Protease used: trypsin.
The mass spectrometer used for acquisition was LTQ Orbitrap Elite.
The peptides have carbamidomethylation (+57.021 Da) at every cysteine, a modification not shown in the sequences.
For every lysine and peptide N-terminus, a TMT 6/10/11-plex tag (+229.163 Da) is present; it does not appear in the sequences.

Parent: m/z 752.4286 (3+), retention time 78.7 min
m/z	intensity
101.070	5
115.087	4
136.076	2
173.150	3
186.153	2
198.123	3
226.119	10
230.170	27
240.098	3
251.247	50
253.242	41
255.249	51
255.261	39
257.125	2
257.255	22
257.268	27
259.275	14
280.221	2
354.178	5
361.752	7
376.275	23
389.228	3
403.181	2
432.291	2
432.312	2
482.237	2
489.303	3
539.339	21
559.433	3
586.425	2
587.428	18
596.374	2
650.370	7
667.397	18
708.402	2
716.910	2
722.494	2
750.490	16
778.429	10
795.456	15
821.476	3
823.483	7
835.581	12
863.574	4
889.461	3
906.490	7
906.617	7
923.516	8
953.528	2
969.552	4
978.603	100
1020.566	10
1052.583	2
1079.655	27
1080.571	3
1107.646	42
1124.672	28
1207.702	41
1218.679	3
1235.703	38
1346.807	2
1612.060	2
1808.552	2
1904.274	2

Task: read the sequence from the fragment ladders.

The precursor is at m/z 752.4286, its charge is 3+, and its neutral mass is 2254.264 Da.

y series, reading in from the C-terminus, initial value water plus a proton (19.018):
y1 376.275: +357.257 = K(+229.16)
y2 539.339: +163.064 = Y
y3 667.397: +128.058 = Q
y4 795.456: +128.059 = Q
y5 923.516: +128.060 = Q
y6 1020.566: +97.050 = P
Gap between the last y ion and the whole peptide (MH+): 1234.71 = a gap (residues unknown)

b ions read from the N-terminal end; the starting point is a proton (1.007):
b1 587.428: +586.421 = K(+229.16) with the terminal +229.16
b2 750.490: +163.062 = Y
b3 863.574: +113.084 = L/I
b4 978.603: +115.029 = D
b5 1107.646: +129.043 = E
b6 1235.703: +128.057 = Q

The sequence assigned to this spectrum is KYIDEQPQQQYK, and its computed mass is 2254.257 Da. The mass differences alone cannot distinguish L from I.

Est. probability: 0.99
Assigned peaks:
- 101.070: imm Q
- 136.076: imm Y
- 198.123: QP-28 internal
- 226.119: QP internal
- 230.170: whole tag
- 257.125: QQ internal
- 354.178: QPQ internal
- 376.275: y1
- 432.291: b3^2
- 482.237: QPQQ internal
- 539.339: y2
- 559.433: a1
- 587.428: b1
- 650.370: y3-17
- 667.397: y3
- 722.494: a2
- 750.490: b2
- 778.429: y4-17
- 795.456: y4
- 835.581: a3
- 863.574: b3
- 906.490: y5-17
- 923.516: y5
- 978.603: b4
- 1020.566: y6
- 1079.655: a5
- 1107.646: b5
- 1207.702: a6
- 1218.679: b6-17
- 1235.703: b6